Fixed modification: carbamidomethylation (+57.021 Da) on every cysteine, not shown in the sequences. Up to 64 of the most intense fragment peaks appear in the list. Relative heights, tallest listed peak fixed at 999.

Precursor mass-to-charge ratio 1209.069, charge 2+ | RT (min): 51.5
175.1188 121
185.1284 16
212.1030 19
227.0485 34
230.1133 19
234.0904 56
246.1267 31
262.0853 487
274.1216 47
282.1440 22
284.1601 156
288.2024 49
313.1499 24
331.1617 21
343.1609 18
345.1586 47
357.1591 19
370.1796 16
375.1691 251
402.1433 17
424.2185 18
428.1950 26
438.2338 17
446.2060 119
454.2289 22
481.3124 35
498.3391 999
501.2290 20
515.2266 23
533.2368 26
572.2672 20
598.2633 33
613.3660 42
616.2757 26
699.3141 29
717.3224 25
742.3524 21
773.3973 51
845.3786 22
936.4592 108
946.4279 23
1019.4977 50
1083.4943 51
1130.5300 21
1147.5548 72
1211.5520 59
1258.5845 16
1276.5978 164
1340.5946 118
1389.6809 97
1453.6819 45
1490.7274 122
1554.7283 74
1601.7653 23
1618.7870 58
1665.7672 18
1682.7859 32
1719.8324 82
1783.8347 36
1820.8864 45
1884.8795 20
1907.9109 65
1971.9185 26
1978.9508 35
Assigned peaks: 498.34 y4 | 262.09 b2 | 375.17 b3 | 1276.60 y10-64 | 1490.73 y12-64 | 175.12 y1 | 446.21 b4 | 1340.59 y10 | 936.46 y7 | 1389.68 y11-64 | 1719.83 y14-64 | 1554.73 y12 | 1147.55 y9-64 | 1907.91 y16-64 | 1211.55 y9 | 1618.79 y13-64 | 234.09 a2 | 1083.49 y8 | 773.40 y6 | 1019.50 y8-64 | 288.20 y2 | 345.16 internal CIA | 274.12 internal CI | 1820.89 y15-64 | 1453.68 y11 | 613.37 y5 | 1783.83 y14 | 481.31 y4-17 | 1978.95 y17-64 | 1682.79 y13 | 246.13 internal CI-28 | 428.20 b4-18 | 1971.92 y16 | 616.28 b6-18 | 533.24 b5 | 717.32 b7-18 | 313.15 internal TTQ-18 | 946.43 b9-18 | 515.23 b5-18 | 845.38 b8-18 | 331.16 internal TTQ | 1884.88 y15 | 212.10 internal TQ-18 | 230.11 internal TQ | 357.16 b3-18 | 1665.77 y13-17 | 185.13 internal IA
Sequences that fit: {"TCIASTTQTIEQM[+15.9949]YCDPLLR": "90%"}
Elemental formula: C100H165N27O36S3 | Monoisotopic mass: 2416.1073 Da | Share of listed intensity explained: 89% | Protein match: Ubiquitin carboxyl-terminal hydrolase 28 (USP28, Q96RU2) | Measured neutral mass: 2416.123 Da | Order taken from the database: T1-C2, P17-L18

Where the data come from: The sample comes from Homo sapiens. Sample details: clinical group: histologically normal; time: fetal; material: heart; extract: basic reversed-phase peptide fractionation; method: basic reversed-phase fractionation, LTQ Orbitrap Elite; fraction: 06. The enzyme used for digestion was trypsin. Precursors were fragmented using HCD.